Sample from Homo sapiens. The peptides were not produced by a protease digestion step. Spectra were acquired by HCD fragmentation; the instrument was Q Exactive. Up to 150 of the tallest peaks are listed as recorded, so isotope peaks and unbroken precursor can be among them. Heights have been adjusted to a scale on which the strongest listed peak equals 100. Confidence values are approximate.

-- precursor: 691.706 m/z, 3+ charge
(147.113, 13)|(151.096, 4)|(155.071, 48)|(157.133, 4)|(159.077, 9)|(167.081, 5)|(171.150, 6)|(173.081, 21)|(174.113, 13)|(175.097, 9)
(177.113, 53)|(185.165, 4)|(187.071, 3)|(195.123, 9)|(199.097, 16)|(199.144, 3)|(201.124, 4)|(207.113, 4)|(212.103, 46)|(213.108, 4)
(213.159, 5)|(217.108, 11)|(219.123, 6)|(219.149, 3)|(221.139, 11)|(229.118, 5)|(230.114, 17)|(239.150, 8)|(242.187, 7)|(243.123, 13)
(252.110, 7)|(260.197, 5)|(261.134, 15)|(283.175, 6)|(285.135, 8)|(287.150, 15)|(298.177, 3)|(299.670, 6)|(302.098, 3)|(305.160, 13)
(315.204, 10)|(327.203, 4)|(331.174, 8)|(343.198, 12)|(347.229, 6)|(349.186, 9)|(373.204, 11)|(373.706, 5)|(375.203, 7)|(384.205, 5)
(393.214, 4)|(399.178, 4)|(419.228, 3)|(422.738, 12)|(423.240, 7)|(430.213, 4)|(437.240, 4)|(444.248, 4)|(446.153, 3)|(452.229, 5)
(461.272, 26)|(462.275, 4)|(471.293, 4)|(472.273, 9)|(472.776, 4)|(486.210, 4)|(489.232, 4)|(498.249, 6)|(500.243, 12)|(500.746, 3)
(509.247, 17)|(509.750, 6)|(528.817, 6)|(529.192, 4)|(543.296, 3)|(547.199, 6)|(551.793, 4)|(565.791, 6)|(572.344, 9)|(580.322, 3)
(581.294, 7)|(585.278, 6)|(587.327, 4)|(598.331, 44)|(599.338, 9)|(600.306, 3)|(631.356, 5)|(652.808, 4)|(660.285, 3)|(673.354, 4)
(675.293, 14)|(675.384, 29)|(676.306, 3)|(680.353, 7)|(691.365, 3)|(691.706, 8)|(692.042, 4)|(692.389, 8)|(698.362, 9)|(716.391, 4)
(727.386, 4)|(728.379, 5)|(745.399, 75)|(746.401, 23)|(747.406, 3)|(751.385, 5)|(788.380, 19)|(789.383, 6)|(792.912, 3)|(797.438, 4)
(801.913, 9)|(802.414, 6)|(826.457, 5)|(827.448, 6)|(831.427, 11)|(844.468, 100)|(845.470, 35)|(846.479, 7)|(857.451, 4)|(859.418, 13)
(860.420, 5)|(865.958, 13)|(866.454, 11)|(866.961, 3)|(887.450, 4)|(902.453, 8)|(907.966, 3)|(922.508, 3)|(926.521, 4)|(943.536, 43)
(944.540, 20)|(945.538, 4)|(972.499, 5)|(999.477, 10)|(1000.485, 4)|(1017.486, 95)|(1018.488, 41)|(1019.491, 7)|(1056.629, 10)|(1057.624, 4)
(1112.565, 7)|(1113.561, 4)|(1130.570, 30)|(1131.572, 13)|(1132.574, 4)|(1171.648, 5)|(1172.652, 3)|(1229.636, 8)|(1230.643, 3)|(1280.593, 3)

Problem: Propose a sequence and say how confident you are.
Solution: GTALKTGSDADLVVFHNSLK
Est. probability: 99%

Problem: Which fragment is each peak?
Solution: y1 147.11, y2 260.20, y3 347.23, y4 461.27, y5 598.33, y5++ 299.67, y6 745.40, y6++ 373.20, y7 844.47, y7++ 422.74, y8 943.54, y8++ 472.27, y9 1056.63, y9++ 528.82, y10 1171.65, y14++ 751.39, y15++ 801.91, y16++ 865.96, y17++ 922.51, b2 159.08, b3 230.11, b4 343.20, b5 471.29, b6 572.34, b8 716.39, b9 831.43, b10 902.45, b11 1017.49, b11++ 509.25, b12 1130.57, b12++ 565.79, b13 1229.64, y2-H2O 242.19, y4-NH3 444.25, y5-H2O 580.32, y6-H2O 727.39, y6-NH3 728.38, y7-H2O 826.46, y7-NH3 827.45, y15-H2O++ 792.91, y16-NH3++ 857.45, b3-H2O 212.10, b11-H2O 999.48, b11-H2O++ 500.24, b12-H2O 1112.57, a4 315.20, precursor+++ 691.71, int. VV-CO 171.15, int. LV-CO 185.17, int. DA 187.07, int. VV 199.14, int. SL 201.12, int. LV 213.16, int. DL 229.12, int. HN 252.11, int. FH 285.14, int. DAD 302.10, int. VFH 384.21, int. FHN 399.18, int. HNSL 452.23, int. FHNS 486.21, int. VFHN 498.25, b3-H2O M+1 213.11, y6++ M+1 373.71, y7++ M+1 423.24, y4 M+1 462.28, y8++ M+1 472.78, b11-H2O++ M+1 500.75, b11++ M+1 509.75, y5 M+1 599.34, precursor+++ M+1 692.04, y6 M+1 746.40, y6 M+2 747.41, y15++ M+1 802.41, y7 M+1 845.47, y7 M+2 846.48, y16++ M+1 866.45, y16++ M+2 866.96, y8 M+1 944.54, y8 M+2 945.54, b11-H2O M+1 1000.49, b11 M+1 1018.49, b11 M+2 1019.49, y9 M+1 1057.62, b12-H2O M+1 1113.56, b12 M+1 1131.57, b12 M+2 1132.57, y10 M+1 1172.65, b13 M+1 1230.64